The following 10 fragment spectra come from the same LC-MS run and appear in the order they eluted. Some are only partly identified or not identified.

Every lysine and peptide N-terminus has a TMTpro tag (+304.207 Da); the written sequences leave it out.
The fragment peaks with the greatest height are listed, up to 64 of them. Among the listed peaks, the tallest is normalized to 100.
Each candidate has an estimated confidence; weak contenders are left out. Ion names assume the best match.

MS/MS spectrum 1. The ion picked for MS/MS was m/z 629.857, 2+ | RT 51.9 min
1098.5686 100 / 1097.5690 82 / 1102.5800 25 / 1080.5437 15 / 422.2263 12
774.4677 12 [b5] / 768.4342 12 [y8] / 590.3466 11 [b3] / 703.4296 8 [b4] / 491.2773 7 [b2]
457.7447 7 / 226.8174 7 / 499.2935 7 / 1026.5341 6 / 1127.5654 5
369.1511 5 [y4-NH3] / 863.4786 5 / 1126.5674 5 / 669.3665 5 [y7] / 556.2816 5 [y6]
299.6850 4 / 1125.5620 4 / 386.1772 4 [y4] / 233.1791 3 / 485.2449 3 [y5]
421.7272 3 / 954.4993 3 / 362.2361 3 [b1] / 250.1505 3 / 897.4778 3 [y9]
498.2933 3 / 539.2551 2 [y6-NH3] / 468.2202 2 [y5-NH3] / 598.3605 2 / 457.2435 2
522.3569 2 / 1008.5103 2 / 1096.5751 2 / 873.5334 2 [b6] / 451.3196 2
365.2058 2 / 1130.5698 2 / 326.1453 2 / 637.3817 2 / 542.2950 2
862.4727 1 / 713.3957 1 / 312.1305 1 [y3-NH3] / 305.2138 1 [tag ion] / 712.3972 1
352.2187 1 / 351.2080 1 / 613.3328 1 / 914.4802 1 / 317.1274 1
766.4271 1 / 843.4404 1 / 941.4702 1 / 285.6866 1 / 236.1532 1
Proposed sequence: GEVLAVGN[Ammonia-loss]GR
Certainty: medium
Could also be: none in contention

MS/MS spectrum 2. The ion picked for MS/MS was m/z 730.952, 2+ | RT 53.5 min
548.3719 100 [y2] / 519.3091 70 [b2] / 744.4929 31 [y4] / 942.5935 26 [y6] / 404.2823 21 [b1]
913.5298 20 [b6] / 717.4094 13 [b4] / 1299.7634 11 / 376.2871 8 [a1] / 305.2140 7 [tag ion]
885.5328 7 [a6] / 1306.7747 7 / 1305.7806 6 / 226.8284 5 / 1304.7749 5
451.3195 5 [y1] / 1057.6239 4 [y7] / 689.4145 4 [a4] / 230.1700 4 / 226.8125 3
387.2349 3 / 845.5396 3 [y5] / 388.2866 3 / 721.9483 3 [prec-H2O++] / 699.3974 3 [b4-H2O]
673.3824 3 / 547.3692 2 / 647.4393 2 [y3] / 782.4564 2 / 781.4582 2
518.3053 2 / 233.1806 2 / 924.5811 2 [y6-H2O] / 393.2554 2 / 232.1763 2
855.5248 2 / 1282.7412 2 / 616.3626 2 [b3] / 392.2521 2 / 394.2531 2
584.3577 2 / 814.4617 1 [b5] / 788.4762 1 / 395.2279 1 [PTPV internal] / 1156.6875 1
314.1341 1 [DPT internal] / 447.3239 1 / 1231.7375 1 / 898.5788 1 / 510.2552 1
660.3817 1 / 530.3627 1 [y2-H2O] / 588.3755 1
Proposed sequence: VDPTPVPK
Certainty: high
Could also be: none in contention

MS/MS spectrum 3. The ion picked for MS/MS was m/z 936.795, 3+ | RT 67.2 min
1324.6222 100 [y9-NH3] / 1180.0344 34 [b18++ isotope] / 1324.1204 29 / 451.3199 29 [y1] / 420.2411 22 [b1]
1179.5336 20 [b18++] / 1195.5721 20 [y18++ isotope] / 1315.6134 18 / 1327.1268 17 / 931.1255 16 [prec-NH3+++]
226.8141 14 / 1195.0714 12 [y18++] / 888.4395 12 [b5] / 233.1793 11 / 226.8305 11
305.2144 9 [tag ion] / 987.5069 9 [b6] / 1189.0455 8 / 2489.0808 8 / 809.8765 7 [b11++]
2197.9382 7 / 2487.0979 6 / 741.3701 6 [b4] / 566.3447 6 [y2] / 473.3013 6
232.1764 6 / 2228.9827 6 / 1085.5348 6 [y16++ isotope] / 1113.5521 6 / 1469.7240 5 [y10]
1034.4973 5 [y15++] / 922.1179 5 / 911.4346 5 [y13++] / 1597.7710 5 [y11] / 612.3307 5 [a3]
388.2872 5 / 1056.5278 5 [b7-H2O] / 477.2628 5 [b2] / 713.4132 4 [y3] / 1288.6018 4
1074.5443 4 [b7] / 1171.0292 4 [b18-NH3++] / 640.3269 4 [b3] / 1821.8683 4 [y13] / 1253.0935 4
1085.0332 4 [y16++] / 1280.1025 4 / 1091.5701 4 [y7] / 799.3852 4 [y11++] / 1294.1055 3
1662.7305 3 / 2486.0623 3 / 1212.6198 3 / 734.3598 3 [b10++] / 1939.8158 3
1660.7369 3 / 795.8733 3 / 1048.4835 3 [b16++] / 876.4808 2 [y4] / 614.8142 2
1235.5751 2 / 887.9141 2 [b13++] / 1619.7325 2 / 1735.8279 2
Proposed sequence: DGYTFVSHQQEVGTGYFDK, carrying a sodium ion in place of a proton (+21.982 Da) at an undetermined site
Certainty: fairly high
Could also be: none in contention

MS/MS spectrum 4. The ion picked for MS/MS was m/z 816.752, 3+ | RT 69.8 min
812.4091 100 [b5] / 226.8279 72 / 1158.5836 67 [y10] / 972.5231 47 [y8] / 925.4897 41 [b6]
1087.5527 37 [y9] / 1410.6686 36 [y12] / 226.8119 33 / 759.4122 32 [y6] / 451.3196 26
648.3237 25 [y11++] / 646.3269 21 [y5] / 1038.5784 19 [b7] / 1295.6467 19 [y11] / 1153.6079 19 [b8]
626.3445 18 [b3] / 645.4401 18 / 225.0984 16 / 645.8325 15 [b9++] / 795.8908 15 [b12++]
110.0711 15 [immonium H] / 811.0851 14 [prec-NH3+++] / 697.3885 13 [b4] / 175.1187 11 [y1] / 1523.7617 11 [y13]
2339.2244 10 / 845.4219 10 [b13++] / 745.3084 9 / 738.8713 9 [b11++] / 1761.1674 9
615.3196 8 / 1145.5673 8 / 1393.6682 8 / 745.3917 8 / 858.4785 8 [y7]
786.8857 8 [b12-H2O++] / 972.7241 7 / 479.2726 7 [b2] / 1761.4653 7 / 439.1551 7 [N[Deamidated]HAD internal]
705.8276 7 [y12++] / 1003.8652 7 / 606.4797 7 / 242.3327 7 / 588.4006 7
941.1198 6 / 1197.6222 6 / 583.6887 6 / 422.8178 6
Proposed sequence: SSFADILN[Deamidated]HADNVINQQTR
Certainty: high
Could also be: none in contention

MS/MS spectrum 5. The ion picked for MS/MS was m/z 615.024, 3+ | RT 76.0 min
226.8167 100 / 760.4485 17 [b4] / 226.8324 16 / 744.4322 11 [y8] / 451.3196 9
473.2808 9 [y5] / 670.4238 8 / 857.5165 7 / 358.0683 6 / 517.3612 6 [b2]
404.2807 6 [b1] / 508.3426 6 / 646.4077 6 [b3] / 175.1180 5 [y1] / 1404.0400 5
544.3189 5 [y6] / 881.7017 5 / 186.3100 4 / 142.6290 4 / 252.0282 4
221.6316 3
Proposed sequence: VIQ[Deamidated]NPELSLAGGAIR
Certainty: fairly high
Could also be: VIQN[Deamidated]PELSLAGGAIR - very low

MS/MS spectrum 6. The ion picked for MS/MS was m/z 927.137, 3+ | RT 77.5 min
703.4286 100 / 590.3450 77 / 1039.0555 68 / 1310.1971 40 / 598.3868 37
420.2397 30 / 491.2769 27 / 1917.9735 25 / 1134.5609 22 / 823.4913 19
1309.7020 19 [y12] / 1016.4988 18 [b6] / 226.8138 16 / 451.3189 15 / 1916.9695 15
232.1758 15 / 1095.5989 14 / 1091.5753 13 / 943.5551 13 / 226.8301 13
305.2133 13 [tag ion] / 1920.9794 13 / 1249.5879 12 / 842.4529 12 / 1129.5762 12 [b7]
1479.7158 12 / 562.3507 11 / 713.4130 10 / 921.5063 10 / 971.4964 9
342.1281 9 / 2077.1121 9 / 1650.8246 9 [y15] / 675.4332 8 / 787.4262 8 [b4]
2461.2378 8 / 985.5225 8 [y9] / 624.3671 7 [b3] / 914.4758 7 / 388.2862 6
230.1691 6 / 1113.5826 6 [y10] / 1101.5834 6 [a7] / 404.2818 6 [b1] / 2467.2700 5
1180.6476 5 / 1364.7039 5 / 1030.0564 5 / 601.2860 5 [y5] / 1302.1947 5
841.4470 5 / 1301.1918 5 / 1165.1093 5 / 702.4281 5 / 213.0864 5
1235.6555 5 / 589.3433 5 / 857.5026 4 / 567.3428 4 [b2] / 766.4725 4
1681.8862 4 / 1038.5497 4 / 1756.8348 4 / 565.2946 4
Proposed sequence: VYGYNN[Deamidated]IPDEPVQASLIMGTHR
Certainty: low
Could also be: VYGYN[Deamidated]NIPDEPVQASLIMGTHR - low

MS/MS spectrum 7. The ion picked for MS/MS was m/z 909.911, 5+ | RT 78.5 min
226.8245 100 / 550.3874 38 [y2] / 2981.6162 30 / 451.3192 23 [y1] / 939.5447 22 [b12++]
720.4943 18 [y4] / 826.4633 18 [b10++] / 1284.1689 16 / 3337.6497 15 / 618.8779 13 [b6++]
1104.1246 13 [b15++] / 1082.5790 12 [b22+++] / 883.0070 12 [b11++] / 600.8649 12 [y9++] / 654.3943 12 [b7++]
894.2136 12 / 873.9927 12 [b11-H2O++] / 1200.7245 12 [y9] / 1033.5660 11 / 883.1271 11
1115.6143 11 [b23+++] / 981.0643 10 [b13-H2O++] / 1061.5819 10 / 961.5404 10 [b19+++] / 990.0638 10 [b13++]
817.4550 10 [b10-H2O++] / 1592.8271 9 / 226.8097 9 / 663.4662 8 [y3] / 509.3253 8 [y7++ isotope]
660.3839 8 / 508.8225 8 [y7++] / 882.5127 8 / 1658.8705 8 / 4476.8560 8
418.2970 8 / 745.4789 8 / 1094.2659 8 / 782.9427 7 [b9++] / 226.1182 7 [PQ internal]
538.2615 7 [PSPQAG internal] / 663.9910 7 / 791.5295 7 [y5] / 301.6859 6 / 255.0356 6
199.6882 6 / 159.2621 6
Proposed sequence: VGDKVEAEQSLITVEGDKASM[Oxidation]EVPSPQAGIVK as its M+1 isotope
Certainty: high
Could also be: none in contention

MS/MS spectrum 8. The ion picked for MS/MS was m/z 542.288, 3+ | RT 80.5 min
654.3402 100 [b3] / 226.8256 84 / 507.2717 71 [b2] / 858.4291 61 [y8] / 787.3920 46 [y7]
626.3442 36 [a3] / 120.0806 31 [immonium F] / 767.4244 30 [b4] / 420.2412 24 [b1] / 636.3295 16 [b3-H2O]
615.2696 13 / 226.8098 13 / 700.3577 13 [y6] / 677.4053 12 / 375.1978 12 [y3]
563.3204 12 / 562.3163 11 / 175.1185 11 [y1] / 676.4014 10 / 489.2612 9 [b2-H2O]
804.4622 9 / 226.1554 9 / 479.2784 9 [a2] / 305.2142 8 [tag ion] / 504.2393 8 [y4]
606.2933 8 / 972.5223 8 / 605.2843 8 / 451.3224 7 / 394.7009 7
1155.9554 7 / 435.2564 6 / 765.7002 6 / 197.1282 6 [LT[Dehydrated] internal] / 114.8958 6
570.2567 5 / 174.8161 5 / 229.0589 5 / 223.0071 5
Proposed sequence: DSFLASLT[Dehydrated]EAER
Certainty: medium
Could also be: DSFLAS[Dehydrated]LTEAER - very low

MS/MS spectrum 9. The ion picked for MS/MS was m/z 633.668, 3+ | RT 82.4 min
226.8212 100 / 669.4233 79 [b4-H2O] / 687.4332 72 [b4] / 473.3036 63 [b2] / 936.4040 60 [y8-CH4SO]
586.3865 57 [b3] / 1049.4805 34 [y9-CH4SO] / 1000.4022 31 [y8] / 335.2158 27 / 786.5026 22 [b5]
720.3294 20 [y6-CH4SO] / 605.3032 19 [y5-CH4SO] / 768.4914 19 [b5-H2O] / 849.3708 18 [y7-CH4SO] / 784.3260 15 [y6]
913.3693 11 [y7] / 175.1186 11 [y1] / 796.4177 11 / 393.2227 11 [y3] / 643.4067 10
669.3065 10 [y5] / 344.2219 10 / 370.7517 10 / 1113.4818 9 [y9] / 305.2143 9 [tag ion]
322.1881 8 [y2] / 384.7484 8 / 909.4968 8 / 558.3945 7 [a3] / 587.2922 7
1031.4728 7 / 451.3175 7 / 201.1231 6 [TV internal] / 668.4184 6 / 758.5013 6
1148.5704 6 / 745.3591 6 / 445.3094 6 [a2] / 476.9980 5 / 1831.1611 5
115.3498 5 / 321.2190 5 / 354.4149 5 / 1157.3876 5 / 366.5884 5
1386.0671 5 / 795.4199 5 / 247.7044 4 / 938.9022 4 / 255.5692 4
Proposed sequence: PALTVLSEDEM[Oxidation]AFR
Certainty: high
Could also be: none in contention

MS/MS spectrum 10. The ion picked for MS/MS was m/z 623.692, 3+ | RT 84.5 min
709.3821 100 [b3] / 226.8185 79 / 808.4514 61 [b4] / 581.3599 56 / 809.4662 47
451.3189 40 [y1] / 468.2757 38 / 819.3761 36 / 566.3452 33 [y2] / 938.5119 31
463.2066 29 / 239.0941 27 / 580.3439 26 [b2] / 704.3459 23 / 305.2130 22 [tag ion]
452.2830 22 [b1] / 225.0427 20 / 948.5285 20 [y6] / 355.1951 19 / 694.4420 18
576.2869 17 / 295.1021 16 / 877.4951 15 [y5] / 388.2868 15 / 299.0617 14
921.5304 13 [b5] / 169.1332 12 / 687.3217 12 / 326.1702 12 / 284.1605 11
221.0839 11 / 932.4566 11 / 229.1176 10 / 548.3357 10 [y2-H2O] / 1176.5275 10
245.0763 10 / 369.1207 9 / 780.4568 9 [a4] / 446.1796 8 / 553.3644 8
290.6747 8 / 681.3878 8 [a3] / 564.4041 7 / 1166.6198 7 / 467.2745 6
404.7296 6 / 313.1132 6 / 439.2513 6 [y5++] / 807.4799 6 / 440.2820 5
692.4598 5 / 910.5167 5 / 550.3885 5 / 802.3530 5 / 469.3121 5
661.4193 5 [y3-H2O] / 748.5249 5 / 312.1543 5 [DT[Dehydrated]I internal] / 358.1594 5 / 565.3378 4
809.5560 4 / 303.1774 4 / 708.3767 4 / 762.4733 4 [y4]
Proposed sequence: FQEVIADT[Dehydrated]IDK
Certainty: low
Could also be: FQEVIADTID[Dehydrated]K - very low; FQEVIAD[Dehydrated]TIDK - very low

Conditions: Peptides were produced with trypsin as the protease. Mass spectrometer used: Orbitrap Fusion Lumos.